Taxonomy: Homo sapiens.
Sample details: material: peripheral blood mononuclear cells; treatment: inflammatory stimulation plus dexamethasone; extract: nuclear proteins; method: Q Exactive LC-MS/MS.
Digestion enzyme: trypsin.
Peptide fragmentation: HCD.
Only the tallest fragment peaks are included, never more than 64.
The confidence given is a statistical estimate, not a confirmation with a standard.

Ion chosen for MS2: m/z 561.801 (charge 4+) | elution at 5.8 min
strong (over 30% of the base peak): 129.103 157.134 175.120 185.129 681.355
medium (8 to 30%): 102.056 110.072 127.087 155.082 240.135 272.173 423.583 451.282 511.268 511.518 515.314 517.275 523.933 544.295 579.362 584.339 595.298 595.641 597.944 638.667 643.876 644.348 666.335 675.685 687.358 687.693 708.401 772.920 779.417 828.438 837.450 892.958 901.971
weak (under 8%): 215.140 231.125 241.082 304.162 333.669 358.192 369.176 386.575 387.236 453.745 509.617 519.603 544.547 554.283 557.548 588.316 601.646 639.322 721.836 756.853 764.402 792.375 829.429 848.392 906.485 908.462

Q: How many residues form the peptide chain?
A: Number of residues: 18.

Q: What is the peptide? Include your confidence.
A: ALEKEEEEEKQKSLLRER 0.99

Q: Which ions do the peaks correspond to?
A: 102.056 is imm E, 157.134 is a2, 175.120 is y1, 185.129 is b2, 304.162 is y2, 386.575 is y9^3+, 387.236 is y6^2+, 451.282 is y7^2+, 515.314 is y8^2+, 554.283 is b5-17, 557.548 is prec-17^4+, 579.362 is y9^2+, 595.641 is b15^3+, 601.646 is y14^3+, 643.876 is y10^2+, 644.348 is y15^3+, 687.358 is y16^3+, 687.693 is y16^3+ 13C, 708.401 is y11^2+, 764.402 is y12-17^2+, 772.920 is y12^2+, 828.438 is y13-18^2+, 837.450 is y13^2+, 892.958 is b15^2+, 901.971 is y14^2+

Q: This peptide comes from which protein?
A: Pre-mRNA-processing factor 40 homolog A (PRPF40A, O75400), residues 587 to 604.